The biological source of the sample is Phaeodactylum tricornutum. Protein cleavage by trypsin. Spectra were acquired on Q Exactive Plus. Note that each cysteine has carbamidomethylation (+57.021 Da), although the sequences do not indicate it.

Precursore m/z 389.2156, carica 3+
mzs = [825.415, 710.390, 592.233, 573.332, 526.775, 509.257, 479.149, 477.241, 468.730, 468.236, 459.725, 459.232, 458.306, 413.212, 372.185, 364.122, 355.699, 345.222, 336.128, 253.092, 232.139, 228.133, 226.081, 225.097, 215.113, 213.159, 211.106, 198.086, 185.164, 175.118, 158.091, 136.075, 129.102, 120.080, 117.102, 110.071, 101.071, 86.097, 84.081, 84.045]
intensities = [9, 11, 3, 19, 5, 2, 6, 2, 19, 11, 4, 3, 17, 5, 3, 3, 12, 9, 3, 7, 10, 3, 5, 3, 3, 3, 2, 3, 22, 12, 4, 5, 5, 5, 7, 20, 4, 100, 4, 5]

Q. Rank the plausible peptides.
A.
  IVQDHDLLGR (confidence 0.99)

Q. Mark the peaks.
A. {"immonium Q-NH3": 84.045, "immonium L/I": 86.097, "immonium Q": 101.071, "immonium H": 110.071, "y(1)-NH3": 158.091, "y(1)": 175.118, "a(2)": 185.164, "b(2)": 213.159, "y(2)-NH3": 215.113, "DH-CO internal": 225.097, "VQ internal": 228.133, "y(2)": 232.139, "DH internal": 253.092, "y(3)": 345.222, "y(6)^2": 355.699, "y(7)^2": 413.212, "y(4)": 458.306, "y(8)-H2O^2": 468.236, "y(8)-NH3^2": 468.730, "y(8)^2": 477.241, "y(9)^2": 526.775, "y(5)": 573.332, "y(6)": 710.390, "y(7)": 825.415}